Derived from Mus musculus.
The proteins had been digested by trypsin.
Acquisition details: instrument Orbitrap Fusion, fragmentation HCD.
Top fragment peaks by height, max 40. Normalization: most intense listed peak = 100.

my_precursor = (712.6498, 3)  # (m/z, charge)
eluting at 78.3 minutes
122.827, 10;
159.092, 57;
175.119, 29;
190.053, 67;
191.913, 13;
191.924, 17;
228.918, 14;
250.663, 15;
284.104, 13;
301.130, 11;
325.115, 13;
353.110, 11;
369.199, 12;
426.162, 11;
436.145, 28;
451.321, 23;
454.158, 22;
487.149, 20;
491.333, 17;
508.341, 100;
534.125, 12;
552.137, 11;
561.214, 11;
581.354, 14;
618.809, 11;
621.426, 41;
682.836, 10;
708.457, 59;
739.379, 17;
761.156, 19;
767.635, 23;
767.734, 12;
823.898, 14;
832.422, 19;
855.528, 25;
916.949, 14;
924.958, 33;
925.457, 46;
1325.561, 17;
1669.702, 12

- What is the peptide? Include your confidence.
  1) [Acetyl]-M[Oxidation]WNALQDRDS[Phospho]AEVLGHR: 0.99

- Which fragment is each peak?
  175.12 is y1 | 369.20 is y3 | 581.35 is y5 | 823.90 is y14++ | 190.05 is b1 | 561.21 is b4 | 618.81 is y11-H3PO4++ | 682.84 is y12-H3PO4++ | 739.38 is y13-H3PO4++ | 924.96 is y16-H3PO4++ | 159.09 is imm. W | 925.46 is y16-H3PO4++ iso1

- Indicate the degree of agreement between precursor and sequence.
  With a calculated m/z of 712.6491, the error comes to +0.9 ppm.

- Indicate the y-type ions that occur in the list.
  y1, y3, y5 and y14.

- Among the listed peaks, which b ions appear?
  b1 and b4.

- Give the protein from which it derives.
  Glutamate carboxypeptidase 2 (Folh1, O35409), residues 1 to 17.